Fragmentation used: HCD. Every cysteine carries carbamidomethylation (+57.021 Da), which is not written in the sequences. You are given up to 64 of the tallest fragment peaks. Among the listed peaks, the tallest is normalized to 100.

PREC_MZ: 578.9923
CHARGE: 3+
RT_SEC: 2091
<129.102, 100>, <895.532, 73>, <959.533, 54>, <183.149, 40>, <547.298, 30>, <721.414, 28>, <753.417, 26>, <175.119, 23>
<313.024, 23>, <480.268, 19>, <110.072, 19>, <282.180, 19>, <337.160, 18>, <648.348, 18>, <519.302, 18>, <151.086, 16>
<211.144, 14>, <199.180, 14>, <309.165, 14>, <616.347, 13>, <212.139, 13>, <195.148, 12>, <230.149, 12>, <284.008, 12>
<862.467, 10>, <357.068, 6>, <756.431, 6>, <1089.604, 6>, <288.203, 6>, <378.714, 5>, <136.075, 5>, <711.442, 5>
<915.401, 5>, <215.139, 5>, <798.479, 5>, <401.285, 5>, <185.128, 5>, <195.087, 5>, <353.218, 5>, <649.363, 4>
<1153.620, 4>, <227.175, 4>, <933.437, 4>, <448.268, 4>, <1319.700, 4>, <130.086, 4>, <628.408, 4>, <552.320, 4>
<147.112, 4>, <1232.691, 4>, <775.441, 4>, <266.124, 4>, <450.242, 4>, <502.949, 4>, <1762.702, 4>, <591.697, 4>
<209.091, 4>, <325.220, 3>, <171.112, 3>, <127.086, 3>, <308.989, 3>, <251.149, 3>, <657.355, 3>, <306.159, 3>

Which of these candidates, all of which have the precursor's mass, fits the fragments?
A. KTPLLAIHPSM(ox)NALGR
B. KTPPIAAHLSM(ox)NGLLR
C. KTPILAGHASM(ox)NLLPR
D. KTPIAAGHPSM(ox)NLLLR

The peptide is KTPIAAGHPSM(ox)NLLLR (D). Matched b and y ions per candidate: 5 for A, 5 for B, 4 for C and 12 for D.

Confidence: confident, 99%
Matched peaks: 175.119 y1, 288.203 y2, 401.285 y3, 628.408 y5, 775.441 y6, 862.467 y7, 959.533 y8, 480.268 y8^2, 1153.620 y10, 648.348 y12^2, 753.417 y14^2, 230.149 b2, 798.479 y7-CH4SO, 895.532 y8-CH4SO, 448.268 y8-CH4SO^2, 616.347 y12-CH4SO^2, 721.414 y14-CH4SO^2, 212.139 b2-H2O, 266.124 internal-AGH, 282.180 internal-PIA, 337.160 internal-AAGH, 353.218 internal-PIAA, 547.298 internal-PIAAGH, 110.072 H immonium